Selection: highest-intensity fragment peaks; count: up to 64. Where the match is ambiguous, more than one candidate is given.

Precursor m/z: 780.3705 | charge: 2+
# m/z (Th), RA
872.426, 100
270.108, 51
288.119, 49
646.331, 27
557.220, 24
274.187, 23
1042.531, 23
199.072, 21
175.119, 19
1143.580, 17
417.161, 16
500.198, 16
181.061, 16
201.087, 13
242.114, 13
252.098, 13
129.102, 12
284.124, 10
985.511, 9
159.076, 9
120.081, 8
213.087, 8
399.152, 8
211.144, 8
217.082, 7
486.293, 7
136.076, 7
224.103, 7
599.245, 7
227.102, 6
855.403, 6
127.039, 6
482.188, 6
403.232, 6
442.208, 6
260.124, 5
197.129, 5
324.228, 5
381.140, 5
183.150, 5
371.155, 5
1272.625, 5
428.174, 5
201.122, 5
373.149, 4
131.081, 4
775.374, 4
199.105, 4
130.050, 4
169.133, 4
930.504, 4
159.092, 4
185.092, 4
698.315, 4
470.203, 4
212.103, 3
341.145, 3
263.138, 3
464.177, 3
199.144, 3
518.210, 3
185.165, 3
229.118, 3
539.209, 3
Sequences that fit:
1. [Acetyl]-SSAETGLPEGWEVR [99%]
Modifications: acetylation on the N-terminus
Precursor mass error: +0.1 ppm
Share of listed intensity explained: 76%
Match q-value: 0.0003
Order not shown by the fragments: G10-W11
Peak assignments:
mz,ion
872.426,y7
270.108,b3-H2O
288.119,b3
646.331,y5
557.220,b6-H2O
274.187,y2
1042.531,y9
199.072,b2-H2O
175.119,y1
1143.580,y10
417.161,b4
500.198,b5-H2O
201.087,int(AE)
284.124,int(PEG)
985.511,y8
159.076,int(SA)
399.152,b4-H2O
211.144,int(LP)
217.082,b2
599.245,int(PEGWE)
227.102,int(PE)
855.403,y7-NH3
403.232,y3
260.124,a3
183.150,int(LP-CO)
1272.625,y11
201.122,int(EV-CO)
373.149,int(EGW)
131.081,int(SA-CO)
775.374,y6
130.050,b1
159.092,imm(W)
698.315,int(PEGWEV)
470.203,int(PEGW)
518.210,b5
229.118,int(EV)

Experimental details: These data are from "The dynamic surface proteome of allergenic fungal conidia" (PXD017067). Protein cleavage by trypsin. Analysis was carried out on Q Exactive.